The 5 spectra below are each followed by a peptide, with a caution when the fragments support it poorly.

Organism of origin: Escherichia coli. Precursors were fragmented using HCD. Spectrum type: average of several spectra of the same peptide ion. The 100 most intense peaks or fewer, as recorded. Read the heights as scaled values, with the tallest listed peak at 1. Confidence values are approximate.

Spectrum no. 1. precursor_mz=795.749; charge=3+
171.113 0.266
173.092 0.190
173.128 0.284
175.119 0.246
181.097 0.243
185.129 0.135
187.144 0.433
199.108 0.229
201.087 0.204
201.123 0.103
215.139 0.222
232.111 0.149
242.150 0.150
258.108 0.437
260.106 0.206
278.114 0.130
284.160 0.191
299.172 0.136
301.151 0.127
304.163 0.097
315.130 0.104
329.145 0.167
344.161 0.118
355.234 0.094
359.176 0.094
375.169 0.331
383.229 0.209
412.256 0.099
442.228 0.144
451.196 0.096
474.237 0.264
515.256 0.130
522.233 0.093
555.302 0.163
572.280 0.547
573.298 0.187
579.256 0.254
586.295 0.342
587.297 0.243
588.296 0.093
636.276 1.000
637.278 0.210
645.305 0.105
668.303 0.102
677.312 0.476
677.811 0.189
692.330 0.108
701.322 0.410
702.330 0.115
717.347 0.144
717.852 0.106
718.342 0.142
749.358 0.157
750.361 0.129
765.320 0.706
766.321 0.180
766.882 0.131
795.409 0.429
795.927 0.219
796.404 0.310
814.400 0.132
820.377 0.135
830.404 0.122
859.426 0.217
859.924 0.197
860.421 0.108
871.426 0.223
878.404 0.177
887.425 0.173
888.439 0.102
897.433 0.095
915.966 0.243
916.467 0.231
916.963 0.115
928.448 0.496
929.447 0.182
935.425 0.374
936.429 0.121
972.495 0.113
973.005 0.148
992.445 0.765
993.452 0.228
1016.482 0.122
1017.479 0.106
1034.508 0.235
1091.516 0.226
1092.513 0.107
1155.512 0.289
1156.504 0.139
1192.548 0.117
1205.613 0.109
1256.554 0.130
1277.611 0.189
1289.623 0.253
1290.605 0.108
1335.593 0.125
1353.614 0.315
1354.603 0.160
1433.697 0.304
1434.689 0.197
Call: AEGALLINAVGVDDVKQADEMVK [high, 99%]
Intensity explained: 20%
Order not fixed by the main ion series: A1-E2, N8-A9, G11-V12, D13-K16, A18-K23
Assignments: y6 at 692.330, y7 at 820.377, y11 at 1277.611, y13 at 1433.697, y13^2 at 717.347, y14^2 at 766.882, y16^2 at 859.426, y17^2 at 915.966, y18^2 at 972.495, b2 at 201.087, b3 at 258.108, b4 at 329.145, b5 at 442.228, b6 at 555.302, a2 at 173.092, a4 at 301.151, y13^2+i at 717.852, y13^2+2i at 718.342, y16^2+i at 859.924, y16^2+2i at 860.421, y17^2+i at 916.467, y17^2+2i at 916.963, y18^2+i at 973.005, y13+i at 1434.689

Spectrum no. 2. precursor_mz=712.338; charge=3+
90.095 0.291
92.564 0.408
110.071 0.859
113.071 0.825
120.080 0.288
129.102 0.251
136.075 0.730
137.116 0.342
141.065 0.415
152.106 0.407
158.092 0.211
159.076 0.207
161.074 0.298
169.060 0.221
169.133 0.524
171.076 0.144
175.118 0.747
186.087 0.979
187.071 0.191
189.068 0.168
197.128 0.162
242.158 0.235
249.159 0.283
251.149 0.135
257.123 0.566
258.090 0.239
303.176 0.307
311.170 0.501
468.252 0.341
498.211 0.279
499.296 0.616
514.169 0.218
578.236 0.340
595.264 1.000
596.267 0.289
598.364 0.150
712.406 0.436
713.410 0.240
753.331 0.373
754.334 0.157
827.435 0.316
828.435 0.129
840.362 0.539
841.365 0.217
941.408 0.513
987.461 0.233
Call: ANAVLLHSC(cam)EVTSGTPGCYR [fairly high, 90%]
Intensity explained: 53%
Order not fixed by the main ion series: A1-N2, V4-V11, G14-T15, G17-Y19
Assignments: y1 at 175.118, y4 at 498.211, y5 at 595.264, y7 at 753.331, y8 at 840.362, y9 at 941.408, b2 at 186.087, b3 at 257.123, y5-NH3 at 578.236, b2-NH3 at 169.060, a2 at 158.092, int. GT-H2O at 141.065, int. GT at 159.076, int. LH at 251.149, int. PGC at 258.090, int. HSC(cam)E at 514.169, H immonium at 110.071, Y immonium at 136.075, y5+i at 596.267, y7+i at 754.334, y8+i at 841.365

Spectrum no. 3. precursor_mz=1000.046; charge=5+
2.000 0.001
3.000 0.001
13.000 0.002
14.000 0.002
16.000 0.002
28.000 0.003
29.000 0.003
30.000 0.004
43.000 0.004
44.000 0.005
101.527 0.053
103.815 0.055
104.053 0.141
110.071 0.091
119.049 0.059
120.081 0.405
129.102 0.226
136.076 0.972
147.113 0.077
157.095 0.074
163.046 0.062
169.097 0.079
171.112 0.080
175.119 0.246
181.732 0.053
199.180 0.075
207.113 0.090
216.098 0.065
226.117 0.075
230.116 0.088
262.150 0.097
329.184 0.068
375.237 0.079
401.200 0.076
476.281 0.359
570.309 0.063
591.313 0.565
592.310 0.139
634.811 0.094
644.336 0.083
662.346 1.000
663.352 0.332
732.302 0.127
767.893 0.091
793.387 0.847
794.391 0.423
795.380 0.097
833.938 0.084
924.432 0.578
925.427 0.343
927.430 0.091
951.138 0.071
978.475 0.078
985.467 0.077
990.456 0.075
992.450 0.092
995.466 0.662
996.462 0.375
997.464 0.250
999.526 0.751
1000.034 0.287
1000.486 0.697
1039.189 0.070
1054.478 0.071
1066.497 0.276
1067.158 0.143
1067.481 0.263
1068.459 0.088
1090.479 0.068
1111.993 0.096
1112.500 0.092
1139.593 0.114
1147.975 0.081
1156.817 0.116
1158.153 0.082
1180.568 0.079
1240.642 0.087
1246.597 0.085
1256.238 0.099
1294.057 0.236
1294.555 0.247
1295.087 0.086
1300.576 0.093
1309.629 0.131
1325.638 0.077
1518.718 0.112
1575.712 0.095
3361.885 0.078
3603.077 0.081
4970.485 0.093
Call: ADLTGC(cam)NPGWGC(cam)EGAIN(deam)HQLAAYELTN(deam)TVTHNQGNYAAMMADTISR [low, 55%]; ADLTGC(cam)NPGWGC(cam)EGAIN(deam)HQLAAYELTNTVTHN(deam)QGNYAAMMADTISR [very low, 10%]; ADLTGC(cam)NPGWGC(cam)EGAIN(deam)HQLAAYELTNTVTHNQGN(deam)YAAMMADTISR [very low, 10%]
The doubt is over which residue is modified.
Assignments for the leading candidate: y1 at 175.119, y2 at 262.150, y3 at 375.237, y4 at 476.281, y5 at 591.313, y6 at 662.346, y7 at 793.387, y8 at 924.432, y9 at 995.466, y10 at 1066.497, y18^2 at 990.456, b4 at 401.200, b7 at 732.302, b22^2 at 1147.975, b24^2 at 1294.057, b32^3 at 1156.817, y6-H2O at 644.336, b20-NH3^2 at 1068.459, p^5 at 1000.034, M immonium at 104.053, H immonium at 110.071, Y immonium at 136.076, y5+i at 592.310, y6+i at 663.352, y7+i at 794.391, y8+i at 925.427, y9+i at 996.462, y9+2i at 997.464, b24^2+i at 1294.555

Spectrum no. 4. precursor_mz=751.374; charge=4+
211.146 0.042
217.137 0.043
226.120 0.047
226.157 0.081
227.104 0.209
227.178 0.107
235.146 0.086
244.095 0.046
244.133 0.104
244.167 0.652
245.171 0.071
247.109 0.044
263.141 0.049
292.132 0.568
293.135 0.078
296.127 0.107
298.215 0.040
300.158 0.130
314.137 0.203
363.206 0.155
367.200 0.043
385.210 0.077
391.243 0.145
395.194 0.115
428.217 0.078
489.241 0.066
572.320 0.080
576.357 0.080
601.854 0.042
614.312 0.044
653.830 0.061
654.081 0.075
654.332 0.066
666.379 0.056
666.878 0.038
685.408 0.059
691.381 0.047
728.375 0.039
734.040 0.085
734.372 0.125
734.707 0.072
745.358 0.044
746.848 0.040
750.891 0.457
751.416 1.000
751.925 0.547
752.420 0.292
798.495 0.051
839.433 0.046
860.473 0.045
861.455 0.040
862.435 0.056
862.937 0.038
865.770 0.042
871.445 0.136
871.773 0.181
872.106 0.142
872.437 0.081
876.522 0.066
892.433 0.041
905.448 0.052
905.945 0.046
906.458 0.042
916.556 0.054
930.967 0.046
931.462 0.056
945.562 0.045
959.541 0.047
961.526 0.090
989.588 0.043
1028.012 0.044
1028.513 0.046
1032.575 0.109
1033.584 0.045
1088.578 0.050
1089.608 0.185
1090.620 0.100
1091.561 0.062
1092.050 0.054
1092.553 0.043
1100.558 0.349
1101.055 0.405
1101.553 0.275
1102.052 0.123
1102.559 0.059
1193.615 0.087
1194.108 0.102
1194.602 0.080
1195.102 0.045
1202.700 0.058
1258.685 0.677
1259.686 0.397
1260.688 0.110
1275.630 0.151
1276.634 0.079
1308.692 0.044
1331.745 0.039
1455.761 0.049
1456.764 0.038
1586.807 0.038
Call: AGYVPESVPLEHHMFGMMLGKDGKPFK [high, 99%]
Intensity explained: 31%
Order not fixed by the main ion series: A1-Y3, V4-E6, S7-V8, P9-E11, G16-M18, L19-K21, G23-K24, P25-K27
Assignments: y3 at 391.243, y5 at 576.357, y6 at 691.381, y9 at 989.588, y12 at 1308.692, y13 at 1455.761, y13^2 at 728.375, y14 at 1586.807, y15^2 at 862.435, y16^2 at 930.967, y19^2 at 1100.558, y19^3 at 734.040, y21^2 at 1193.615, b3 at 292.132, y19-H2O^2 at 1091.561, int. PES-H2O at 296.127, int. PES at 314.137, int. YVPE at 489.241, int. PLEHH at 614.312, int. PLEHHM at 745.358, b3+i at 293.135, y19^3+i at 734.372, y19^3+2i at 734.707, y15^2+i at 862.937, y16^2+i at 931.462, y19-H2O^2+i at 1092.050, y19-H2O^2+2i at 1092.553, y19^2+i at 1101.055, y19^2+2i at 1101.553, y19^2+3i at 1102.052, y21^2+i at 1194.108, y21^2+2i at 1194.602, y21^2+3i at 1195.102, y13+i at 1456.764

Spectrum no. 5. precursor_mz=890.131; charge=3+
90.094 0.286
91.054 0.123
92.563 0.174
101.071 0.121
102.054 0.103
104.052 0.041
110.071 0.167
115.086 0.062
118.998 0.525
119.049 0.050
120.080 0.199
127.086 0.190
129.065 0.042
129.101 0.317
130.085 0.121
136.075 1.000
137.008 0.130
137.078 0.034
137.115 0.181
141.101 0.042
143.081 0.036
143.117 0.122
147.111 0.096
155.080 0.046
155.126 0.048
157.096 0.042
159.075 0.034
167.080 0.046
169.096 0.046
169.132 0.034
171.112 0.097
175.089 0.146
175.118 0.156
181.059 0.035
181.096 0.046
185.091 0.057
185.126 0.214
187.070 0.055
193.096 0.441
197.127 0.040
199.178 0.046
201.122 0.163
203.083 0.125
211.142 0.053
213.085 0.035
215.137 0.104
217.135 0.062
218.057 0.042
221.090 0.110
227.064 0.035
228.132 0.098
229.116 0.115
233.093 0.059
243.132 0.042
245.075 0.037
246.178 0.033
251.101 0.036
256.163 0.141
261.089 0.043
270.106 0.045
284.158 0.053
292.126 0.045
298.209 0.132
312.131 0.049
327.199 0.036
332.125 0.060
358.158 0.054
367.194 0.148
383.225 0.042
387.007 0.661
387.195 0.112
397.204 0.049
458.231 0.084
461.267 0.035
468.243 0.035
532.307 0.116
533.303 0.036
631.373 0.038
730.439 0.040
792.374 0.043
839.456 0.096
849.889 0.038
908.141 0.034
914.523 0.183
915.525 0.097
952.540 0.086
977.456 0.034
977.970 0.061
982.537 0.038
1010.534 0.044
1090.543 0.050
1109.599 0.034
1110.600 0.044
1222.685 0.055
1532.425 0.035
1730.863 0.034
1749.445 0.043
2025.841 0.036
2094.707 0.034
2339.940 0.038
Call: AMEAPLRQIVLNCGEEPSVVANTVK [fairly high, 90%]
Intensity explained: 19%
Order not fixed by the main ion series: A1-M2, A4-I9, N12-E16, P17-S18, N22-T23
Assignments: y1 at 147.111, y2 at 246.178, y4 at 461.267, y5 at 532.307, y6 at 631.373, y7 at 730.439, y9 at 914.523, b2 at 203.083, b3 at 332.125, b9 at 1010.534, b10 at 1109.599, b11 at 1222.685, y1-H2O at 129.101, y1-NH3 at 130.085, a2 at 175.089, a9 at 982.537, Q immonium at 101.071, E immonium at 102.054, M immonium at 104.052, y5+i at 533.303, y9+i at 915.525, b10+i at 1110.600